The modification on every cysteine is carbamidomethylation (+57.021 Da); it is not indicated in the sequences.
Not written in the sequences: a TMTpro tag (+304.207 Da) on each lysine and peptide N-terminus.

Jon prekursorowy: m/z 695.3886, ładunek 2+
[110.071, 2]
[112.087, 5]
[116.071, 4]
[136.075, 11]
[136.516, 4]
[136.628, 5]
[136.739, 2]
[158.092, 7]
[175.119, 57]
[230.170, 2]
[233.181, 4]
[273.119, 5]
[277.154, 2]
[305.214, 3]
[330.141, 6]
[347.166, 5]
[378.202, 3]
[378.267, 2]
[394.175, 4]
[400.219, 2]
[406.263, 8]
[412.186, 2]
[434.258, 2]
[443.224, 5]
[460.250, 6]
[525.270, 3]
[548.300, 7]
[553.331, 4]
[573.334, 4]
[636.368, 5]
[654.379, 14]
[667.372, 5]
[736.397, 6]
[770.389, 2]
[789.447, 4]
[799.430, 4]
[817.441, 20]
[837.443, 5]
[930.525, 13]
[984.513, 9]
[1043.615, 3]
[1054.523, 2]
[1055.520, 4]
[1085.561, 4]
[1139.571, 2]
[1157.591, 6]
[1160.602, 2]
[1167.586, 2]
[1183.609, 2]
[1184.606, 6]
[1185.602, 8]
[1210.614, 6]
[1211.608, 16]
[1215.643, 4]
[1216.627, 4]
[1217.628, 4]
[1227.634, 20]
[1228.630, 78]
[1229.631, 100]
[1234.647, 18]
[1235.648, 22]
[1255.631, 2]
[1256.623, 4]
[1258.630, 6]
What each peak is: 175.119 = y1+; 347.166 = y3+; 460.250 = y4+; 573.334 = y5+; 736.397 = y6+; 837.443 = y7+; 984.513 = y8+; 406.263 = b1+; 553.331 = b2+; 654.379 = b3+; 817.441 = b4+; 930.525 = b5+; 1043.615 = b6+; 158.092 = y1-NH3+; 273.119 = y2-NH3+; 330.141 = y3-NH3+; 443.224 = y4-NH3+; 636.368 = b3-H2O+; 799.430 = b4-H2O+; 378.267 = a1+; 789.447 = a4+; 378.202 = TYL internal; 394.175 = FTY-H2O internal; 412.186 = FTY internal; 525.270 = FTYL internal; 112.087 = Imm-R-NH3; 136.075 = Imm-Y; 305.214 = whole tag
Proposed sequence: TFTYLLGDR
Confidence in the match: 0.99
Chemical formula: C58[13C]7H101N13[15N]2O18 | Mass error: +0.1 ppm | Bond coverage: 7 of 8 | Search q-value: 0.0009 | Protein: Persulfide dioxygenase ETHE1, mitochondrial (ETHE1, O95571) | Position in protein: 35-43 | Species: Homo sapiens | Measured neutral mass: 1388.763 Da

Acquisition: Sample organism: Homo sapiens. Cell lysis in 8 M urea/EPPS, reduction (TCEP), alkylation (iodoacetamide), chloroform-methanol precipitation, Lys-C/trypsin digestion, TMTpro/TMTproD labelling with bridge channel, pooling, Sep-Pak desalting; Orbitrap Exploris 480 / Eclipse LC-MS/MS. Sample conditions: material: cells. Proteolysis was carried out with trypsin. MS2 fragmentation method: HCD.